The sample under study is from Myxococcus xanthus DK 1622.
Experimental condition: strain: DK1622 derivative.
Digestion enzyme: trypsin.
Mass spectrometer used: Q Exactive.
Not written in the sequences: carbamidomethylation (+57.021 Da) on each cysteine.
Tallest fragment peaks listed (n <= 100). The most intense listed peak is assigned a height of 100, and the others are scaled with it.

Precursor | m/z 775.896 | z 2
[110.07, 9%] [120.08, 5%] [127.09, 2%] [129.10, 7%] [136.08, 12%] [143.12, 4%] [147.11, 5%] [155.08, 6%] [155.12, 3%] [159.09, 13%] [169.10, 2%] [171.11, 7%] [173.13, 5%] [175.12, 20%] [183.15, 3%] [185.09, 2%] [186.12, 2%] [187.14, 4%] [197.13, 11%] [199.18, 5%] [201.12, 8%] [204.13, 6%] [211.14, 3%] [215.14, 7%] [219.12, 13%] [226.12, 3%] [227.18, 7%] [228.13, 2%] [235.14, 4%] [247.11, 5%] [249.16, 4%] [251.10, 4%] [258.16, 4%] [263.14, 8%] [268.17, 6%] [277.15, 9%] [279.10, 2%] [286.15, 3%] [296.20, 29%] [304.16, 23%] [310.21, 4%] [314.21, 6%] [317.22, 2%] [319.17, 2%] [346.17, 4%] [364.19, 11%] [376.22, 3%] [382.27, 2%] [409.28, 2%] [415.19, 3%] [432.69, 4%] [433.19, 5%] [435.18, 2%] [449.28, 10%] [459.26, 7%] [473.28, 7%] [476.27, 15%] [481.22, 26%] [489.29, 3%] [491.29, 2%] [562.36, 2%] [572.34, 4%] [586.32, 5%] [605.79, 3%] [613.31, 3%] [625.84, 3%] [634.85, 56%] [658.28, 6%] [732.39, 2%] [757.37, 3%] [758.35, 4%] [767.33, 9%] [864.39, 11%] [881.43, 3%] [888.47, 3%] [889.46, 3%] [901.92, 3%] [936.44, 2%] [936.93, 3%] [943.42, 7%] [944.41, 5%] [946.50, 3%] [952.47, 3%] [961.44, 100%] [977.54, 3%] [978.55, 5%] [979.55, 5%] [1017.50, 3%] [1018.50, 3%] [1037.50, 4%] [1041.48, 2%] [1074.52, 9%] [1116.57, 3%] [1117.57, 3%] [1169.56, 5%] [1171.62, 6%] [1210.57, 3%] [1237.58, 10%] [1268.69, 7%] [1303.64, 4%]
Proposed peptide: LTVYLPPGYGADER (0.99)
PTMs: none
Elemental formula: C71H107N17O22
Calculated mass: 1549.7777 Da
Bonds covered: 8 of 13
Protein match: Esterase (MXAN_4392, Q1D458)
Location: 28-41
Measured neutral mass: 1549.777 Da
Residues whose order the peaks leave open: L1-T2, G8-D12
Ion assignments: 127.09 internal PG-CO, 136.08 imm. Y, 155.08 internal PG, 173.13 internal TV-CO, 175.12 y1, 183.15 internal LP-CO, 187.14 a2, 197.13 b2-H2O, 201.12 internal TV, 211.14 internal LP, 215.14 b2, 235.14 internal VY-CO, 249.16 internal YL-CO, 263.14 internal VY, 277.15 internal YL, 286.15 y2-H2O, 296.20 b3-H2O, 304.16 y2, 314.21 b3, 346.17 internal TVY-H2O, 364.19 internal TVY, 376.22 internal VYL, 432.69 y8++, 459.26 b4-H2O, 473.28 internal VYLP, 481.22 y9++, 572.34 b5-H2O, 767.33 y7, 864.39 y8, 943.42 y9-H2O, 944.41 y9-NH3, 961.44 y9, 1074.52 y10, 1237.58 y11
Apparently also in the isolation window: VALPPQTLASADALGK, 2+, precursor 776.44. Ions: 147.11 y1, 171.11 b2, 204.13 y2, 317.22 y3, 732.39 y8, 1171.62 y12, 1268.69 y13